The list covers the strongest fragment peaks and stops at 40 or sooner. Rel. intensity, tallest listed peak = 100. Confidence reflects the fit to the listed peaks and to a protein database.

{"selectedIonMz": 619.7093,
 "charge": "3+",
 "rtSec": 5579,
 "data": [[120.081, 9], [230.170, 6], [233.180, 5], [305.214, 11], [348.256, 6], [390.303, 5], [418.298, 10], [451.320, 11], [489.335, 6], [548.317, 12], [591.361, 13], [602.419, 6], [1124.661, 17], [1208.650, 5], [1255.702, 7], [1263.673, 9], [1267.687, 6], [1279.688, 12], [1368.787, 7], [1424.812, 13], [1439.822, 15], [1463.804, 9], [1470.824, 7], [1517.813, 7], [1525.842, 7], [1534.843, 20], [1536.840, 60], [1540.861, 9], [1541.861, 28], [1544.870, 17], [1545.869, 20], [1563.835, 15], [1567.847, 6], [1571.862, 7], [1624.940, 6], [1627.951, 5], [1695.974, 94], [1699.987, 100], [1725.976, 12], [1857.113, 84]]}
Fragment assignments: 1857.11 = precursor; 1124.66 = y7; 1439.82 = y10; 451.32 = y1; 305.21 = whole tag; 418.30 = b1; 1255.70 = y8; 1368.79 = y9; 489.34 = b2; 602.42 = b3; 390.30 = a1
Call: (tmtpro)-IALMPLLQAEK(tmtpro) + a sodium ion in place of a proton (+21.982 Da) (site open)
Estimated probability: 0.40
Alternatives: other, 0.60

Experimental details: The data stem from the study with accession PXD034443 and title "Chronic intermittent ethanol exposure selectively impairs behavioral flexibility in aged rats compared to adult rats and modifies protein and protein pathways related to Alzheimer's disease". The sample was taken from Rattus norvegicus. Recorded for this sample: material: hippocampus; time: aged (70 weeks old at start); tmt mix: ethanol gavage and water gavage rats; fraction: 24. Proteins were digested with trypsin. MS instrument: Q Exactive HF.